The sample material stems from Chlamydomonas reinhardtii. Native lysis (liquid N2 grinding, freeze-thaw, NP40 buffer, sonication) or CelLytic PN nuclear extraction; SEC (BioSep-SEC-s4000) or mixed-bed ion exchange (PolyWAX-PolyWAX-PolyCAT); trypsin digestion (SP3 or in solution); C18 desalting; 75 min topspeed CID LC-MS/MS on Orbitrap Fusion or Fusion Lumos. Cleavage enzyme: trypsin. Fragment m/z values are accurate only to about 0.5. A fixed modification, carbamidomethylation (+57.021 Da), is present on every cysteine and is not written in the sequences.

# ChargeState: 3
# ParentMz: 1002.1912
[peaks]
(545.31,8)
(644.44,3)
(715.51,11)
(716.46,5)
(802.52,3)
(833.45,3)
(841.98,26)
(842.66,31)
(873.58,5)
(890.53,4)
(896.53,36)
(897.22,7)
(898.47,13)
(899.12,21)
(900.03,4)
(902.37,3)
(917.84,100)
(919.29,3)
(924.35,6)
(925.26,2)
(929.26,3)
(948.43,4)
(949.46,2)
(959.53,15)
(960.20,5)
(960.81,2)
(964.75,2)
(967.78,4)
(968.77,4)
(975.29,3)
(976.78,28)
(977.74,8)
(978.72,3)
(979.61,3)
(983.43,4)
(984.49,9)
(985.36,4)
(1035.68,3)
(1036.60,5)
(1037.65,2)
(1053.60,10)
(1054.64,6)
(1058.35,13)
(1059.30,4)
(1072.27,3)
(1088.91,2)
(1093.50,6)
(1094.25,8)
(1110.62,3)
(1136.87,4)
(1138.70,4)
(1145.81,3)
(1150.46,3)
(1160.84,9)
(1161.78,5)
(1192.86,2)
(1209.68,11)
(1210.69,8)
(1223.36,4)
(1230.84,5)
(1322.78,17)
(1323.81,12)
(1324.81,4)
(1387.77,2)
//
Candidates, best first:
1. NTFTELLAYGVIPVVNENDTVAVQELR (prob. 90%)
Elemental formula: C134H214N34O44; Explained intensity: 33%; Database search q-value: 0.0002; Protein match: PUA domain-containing protein (CHLRE_17g705850v5, A0A2K3CPA9); Neutral mass: 3003.552 Da
Fragment ions:
ion	m/z
y4	545.31
y5	644.44
y6	715.51
y6 isotope	716.46
y15++	841.98
b8	890.53
y16++ or y8-NH3	898.47
y18++	976.78
b9	1053.60
b9 isotope	1054.64
y19++	1058.35
b10	1110.62
b11	1209.68
b11 isotope	1210.69
b23++	1230.84
b12	1322.78
b12 isotope	1323.81
y12	1387.77